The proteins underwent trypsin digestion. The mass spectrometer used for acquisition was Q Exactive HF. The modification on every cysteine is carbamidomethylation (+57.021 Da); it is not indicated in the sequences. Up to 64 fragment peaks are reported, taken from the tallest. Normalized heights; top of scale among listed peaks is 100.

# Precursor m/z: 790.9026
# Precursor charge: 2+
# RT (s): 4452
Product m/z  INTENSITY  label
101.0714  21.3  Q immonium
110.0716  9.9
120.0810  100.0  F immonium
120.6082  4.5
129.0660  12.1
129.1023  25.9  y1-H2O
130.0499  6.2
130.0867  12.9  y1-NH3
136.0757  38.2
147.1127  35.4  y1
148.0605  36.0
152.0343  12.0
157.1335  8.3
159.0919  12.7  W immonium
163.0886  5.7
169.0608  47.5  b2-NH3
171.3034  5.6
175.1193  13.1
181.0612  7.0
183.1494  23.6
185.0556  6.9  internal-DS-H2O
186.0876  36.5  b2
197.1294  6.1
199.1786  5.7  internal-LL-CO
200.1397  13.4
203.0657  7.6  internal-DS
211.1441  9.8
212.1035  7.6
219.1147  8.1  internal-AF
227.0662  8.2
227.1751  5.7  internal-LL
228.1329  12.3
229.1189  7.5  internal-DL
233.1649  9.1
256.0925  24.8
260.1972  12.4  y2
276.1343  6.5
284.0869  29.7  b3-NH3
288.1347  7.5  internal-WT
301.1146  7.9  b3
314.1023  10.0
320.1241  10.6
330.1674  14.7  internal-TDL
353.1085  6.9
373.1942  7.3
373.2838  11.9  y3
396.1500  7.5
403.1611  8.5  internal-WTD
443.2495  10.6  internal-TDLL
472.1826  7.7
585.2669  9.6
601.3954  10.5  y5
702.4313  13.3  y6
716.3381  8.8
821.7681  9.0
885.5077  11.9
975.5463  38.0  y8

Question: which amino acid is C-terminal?
Lysine (K).

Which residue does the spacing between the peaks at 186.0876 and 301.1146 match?
Gap of 115.0270 observed, consistent with residue mass 115.0269 for aspartate (D).

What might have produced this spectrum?
GQDSAFSWTDLLIK (99%)

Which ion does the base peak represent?
The ion at m/z 120.0810 is F immonium, corresponding to the immonium ion of phenylalanine.

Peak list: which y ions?
y1, y2, y3, y5, y6 and y8.

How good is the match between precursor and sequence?
The m/z should be 790.9014 in theory, so the error is +1.5 ppm.

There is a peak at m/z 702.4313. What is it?
Ion y6 is the peak at m/z 702.4313: the last 6 residues (TDLLIK), charge 1+.